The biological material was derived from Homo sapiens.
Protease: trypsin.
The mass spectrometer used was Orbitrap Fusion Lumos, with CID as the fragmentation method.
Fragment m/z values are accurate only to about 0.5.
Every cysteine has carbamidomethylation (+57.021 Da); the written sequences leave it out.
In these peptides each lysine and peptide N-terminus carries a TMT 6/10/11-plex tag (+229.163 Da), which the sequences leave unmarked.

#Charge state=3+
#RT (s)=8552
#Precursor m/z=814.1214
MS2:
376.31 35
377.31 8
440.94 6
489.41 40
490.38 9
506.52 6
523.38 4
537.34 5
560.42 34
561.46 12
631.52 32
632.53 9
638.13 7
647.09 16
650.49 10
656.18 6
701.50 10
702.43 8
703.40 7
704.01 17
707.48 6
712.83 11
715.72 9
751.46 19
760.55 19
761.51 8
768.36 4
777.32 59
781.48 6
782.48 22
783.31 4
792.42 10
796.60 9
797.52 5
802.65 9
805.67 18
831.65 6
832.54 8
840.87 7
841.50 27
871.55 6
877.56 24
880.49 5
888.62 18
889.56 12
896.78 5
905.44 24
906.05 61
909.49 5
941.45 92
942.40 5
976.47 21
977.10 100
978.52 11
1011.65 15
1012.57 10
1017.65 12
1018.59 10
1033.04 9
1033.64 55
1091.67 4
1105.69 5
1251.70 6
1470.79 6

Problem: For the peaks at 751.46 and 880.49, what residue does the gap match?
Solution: A difference of 129.03 is observed; it matches glutamate (E), residue mass 129.04.

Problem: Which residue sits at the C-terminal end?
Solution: Lysine, written K.

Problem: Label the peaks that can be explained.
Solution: 376.31 y1 +K, 489.41 y2 +I, 560.42 y3 +A, 631.52 y4 +A, 760.55 y5 +E, 831.65 y6 +A, 888.62 y7 +G, 1017.65 y8 +E, 715.72 y12(2+), 650.49 b4, 751.46 b5 +T, 880.49 b6 +E, 440.94 b6(2+), 1011.65 b7 +M, 506.52 b7(2+), 656.18 b10(2+) +PTT, 712.83 b11(2+) +L, 777.32 b12(2+) +E, 805.67 b13(2+) +G, 840.87 b14(2+) +A, 905.44 b15(2+) +E, 941.45 b16(2+) +A, 976.47 b17(2+) +A, 1033.04 b18(2+) +I, 871.55 y7-NH3, 647.09 b10-H2O(2+), 796.60 b13-H2O(2+), 377.31 y1 isotope, 490.38 y2 isotope, 561.46 y3 isotope, 632.53 y4 isotope, 761.51 y5 isotope, 889.56 y7 isotope, 1012.57 b7 isotope, 1018.59 y8 isotope

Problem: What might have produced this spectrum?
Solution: VLAHTEMPTTLEGAEAAIK (0.99)

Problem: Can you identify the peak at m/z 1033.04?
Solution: The ion b18(2+) gives the peak at m/z 1033.04; it corresponds to the first 18 residues (VLAHTEMPTTLEGAEAAI), charge 2+.

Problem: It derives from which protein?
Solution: Spectrin beta chain, non-erythrocytic 1 (SPTBN1, Q01082), residues 1191 to 1209.

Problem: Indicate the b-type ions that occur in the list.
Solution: b4, b5, b6, b7, b10, b11, b12, b13, b14, b15, b16, b17 and b18.

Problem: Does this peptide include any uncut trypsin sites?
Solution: Missed sites: 0.